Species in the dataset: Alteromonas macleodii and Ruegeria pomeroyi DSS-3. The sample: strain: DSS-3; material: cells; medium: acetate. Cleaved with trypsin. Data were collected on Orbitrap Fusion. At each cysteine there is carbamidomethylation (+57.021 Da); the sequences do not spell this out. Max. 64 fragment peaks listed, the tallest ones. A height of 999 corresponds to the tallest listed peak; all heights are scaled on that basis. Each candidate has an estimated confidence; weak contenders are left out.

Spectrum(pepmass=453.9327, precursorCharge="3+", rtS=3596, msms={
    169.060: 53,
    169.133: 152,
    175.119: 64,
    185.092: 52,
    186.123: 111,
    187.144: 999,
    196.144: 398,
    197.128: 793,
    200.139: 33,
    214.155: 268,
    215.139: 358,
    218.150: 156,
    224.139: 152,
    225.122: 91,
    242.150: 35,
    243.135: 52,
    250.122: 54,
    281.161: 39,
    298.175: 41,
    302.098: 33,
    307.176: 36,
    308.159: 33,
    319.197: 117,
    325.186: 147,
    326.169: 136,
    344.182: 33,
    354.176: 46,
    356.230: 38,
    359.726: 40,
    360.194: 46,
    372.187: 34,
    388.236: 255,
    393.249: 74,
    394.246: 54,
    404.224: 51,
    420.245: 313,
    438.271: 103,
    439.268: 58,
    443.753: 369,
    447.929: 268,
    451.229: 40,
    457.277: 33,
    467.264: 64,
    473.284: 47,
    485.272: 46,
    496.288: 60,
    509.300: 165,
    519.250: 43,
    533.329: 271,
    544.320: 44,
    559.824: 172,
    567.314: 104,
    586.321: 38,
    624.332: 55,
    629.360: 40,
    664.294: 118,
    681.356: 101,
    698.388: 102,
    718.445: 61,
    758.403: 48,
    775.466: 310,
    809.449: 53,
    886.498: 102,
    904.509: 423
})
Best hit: QITIEGGKITTAK (confidence 0.99)
Molecular formula: C59H106N16O20 | Mass error: -0.5 ppm | Protein: Branched-chain amino acid ABC transporter, periplasmic substrate-binding protein (SPO1939, Q5LS31) | Residues: 383-395 | Taxon: Ruegeria pomeroyi | Precursor neutral mass: 1358.776 Da | Residues whose order the peaks leave open: Q1-I2, G7-K8, A12-K13
Peak annotations: 186.123: internal GK | 187.144: internal IT-CO | 197.128: internal IT-H2O | 200.139: y2-H2O | 214.155: a2 | 215.139: internal IT | 218.150: y2 | 224.139: b2-H2O | 225.122: b2-NH3 | 242.150: b2 | 243.135: internal IE | 319.197: y3 | 325.186: b3-H2O | 326.169: b3-NH3 | 344.182: internal TIE | 356.230: internal GGKI | 359.726: y7^2+ | 372.187: internal EGGK | 388.236: y8^2+ | 420.245: y4 | 438.271: b4-H2O | 443.753: y9-H2O^2+ | 447.929: parent-H2O^3+ | 509.300: y10^2+ | 533.329: y5 | 559.824: y11^2+ | 567.314: b5-H2O | 624.332: b6-H2O | 681.356: b7-H2O | 718.445: y7 | 775.466: y8 | 809.449: b8-H2O | 886.498: y9-H2O | 904.509: y9